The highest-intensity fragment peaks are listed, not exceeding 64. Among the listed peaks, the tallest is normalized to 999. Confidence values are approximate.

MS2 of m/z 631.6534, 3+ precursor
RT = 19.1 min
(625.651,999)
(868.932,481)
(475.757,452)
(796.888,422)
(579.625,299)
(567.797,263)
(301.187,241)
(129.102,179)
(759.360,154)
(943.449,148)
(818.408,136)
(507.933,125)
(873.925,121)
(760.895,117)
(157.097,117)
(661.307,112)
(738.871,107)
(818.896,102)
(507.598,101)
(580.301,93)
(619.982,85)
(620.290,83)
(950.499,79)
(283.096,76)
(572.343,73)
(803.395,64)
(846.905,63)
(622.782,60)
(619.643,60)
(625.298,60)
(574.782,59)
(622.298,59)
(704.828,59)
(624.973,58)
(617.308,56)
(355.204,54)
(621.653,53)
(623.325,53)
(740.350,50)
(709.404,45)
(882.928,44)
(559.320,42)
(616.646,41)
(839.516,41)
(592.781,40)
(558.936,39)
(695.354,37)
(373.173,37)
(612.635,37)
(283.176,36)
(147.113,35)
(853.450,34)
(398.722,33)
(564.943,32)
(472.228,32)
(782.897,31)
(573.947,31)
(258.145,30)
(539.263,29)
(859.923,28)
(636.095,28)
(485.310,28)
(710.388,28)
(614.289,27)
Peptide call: GVTDTREPSPGSHSALPGK (0.99)
Elemental formula: C79H129N25O29 | Mass error: -0.2 ppm | Matched intensity: 72% | Observed mass: 1891.938 Da | Order taken from the database: G1-V2, T5-E7, P8-S9, P17-G18
Assigned peaks: 147.113 = y1; 301.187 = y3; 485.310 = y5; 572.343 = y6; 709.404 = y7; 355.204 = y7++; 398.722 = y8++; 853.450 = y9; 950.499 = y10; 475.757 = y10++; 567.797 = y12++; 760.895 = y15++; 818.408 = y16++; 868.932 = y17++; 579.625 = y17+++; 157.097 = b2; 258.145 = b3; 373.173 = b4; 759.360 = b7; 943.449 = b9; 472.228 = b9++; 592.781 = b12++; 661.307 = b13++; 704.828 = b14++; 740.350 = b15++; 796.888 = b16++; 873.925 = b18++; 283.176 = y3-H2O; 859.923 = y17-H2O++; 129.102 = a2; 625.651 = prec-H2O+++

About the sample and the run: The sample: run type: standard. Fragmentation mode: HCD. Material: synthetic peptides.